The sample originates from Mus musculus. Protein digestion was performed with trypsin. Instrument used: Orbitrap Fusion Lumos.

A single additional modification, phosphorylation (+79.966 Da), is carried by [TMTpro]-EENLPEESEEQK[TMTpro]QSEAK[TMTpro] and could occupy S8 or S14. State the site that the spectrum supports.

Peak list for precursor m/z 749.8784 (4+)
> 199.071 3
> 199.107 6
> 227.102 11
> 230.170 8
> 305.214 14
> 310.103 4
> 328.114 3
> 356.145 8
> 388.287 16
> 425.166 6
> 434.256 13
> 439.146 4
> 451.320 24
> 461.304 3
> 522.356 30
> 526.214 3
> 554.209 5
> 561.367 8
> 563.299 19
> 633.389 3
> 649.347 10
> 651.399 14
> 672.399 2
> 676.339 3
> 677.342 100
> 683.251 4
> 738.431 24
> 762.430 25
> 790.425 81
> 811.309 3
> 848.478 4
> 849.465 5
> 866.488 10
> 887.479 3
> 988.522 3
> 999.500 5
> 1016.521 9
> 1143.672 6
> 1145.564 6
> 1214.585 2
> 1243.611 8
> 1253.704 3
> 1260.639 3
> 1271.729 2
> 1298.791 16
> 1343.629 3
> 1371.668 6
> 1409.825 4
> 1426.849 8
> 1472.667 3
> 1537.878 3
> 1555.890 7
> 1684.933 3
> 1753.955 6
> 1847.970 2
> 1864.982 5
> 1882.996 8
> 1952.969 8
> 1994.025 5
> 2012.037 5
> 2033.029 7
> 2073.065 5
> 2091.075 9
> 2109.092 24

The site is S8, and the peptide is written [TMTpro]-EENLPEES[Phospho]EEQK[TMTpro]QSEAK[TMTpro]. y4 at 738.431, y5 at 866.488 and y6 at 1298.791 can be matched with the modification on S8, but not with it on S14.

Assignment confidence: 99%
Annotated peaks: 677.342: b3, 790.425: b4, 522.356: y2, 762.430: a4, 2109.092: y13-98, 738.431: y4, 451.320: y1, 563.299: b2, 1298.791: y6, 651.399: y3, 305.214: whole tag, 434.256: b1, 227.102: PE internal, 866.488: y5, 649.347: a3, 1016.521: b6, 1426.849: y7, 1882.996: y11-98, 356.145: PEE internal, 561.367: QK[TMTpro] internal, 2033.029: b12-98, 1555.890: y8, 1145.564: b7, 199.107: PE-28 internal, 1753.955: y10-98, 2012.037: y12-98, 999.500: b6-17, 849.465: y5-17, 848.478: y5-18, 1409.825: y7-17, 1472.667: b10-98, 1537.878: y8-18, 1343.629: b9-98, 988.522: a6, 633.389: y3-18, 1684.933: y9, 887.479: b5, 1214.585: b8-98